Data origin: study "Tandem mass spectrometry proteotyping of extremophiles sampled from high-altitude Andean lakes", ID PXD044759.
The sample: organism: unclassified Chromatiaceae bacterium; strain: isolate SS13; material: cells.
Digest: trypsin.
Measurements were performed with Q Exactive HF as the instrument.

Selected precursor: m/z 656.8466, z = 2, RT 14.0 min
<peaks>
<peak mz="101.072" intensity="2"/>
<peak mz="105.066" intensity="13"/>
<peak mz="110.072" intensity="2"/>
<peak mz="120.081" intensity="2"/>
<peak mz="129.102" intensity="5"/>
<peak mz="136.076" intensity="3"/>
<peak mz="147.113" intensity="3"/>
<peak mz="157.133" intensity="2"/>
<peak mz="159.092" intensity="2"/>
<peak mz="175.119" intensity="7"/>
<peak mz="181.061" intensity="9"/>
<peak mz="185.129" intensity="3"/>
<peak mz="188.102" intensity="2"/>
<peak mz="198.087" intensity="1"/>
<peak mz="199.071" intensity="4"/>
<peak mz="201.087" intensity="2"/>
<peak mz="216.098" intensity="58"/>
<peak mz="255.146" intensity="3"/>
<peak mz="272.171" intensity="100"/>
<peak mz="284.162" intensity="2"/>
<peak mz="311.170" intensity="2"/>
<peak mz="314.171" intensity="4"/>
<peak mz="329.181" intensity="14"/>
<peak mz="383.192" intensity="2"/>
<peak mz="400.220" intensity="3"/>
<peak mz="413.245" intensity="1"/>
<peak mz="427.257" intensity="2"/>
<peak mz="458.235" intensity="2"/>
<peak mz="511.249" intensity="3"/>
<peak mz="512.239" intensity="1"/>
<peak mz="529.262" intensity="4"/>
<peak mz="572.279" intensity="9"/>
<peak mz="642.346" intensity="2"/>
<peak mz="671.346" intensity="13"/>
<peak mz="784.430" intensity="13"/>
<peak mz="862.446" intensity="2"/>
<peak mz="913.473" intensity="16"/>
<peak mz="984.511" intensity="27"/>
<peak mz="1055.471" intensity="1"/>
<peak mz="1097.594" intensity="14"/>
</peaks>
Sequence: SQIAELVNADPR
Confidence in the match: very strong, 99%
Modifications: none
Elemental formula: C55H93N17O20
Monoisotopic mass: 1311.6783 Da
Error: +0.3 ppm
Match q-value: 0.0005
Annotation:
y2: 272.171
b2: 216.098
y9: 984.511
y8: 913.473
b3: 329.181
y10: 1097.594
y6: 671.346
y7: 784.430
y5: 572.279
y1: 175.119
b5: 529.262
int. IAE: 314.171
b2-NH3: 199.071
int. IA: 185.129
b5-H2O: 511.249
b4: 400.220
y2-NH3: 255.146
y4: 458.235
int. IAEL: 427.257
immonium Q: 101.072
b4-NH3: 383.192
int. IA-CO: 157.133
int. AE: 201.087
a2: 188.102
b3-H2O: 311.170
b6: 642.346
b2-H2O: 198.087
b5-NH3: 512.239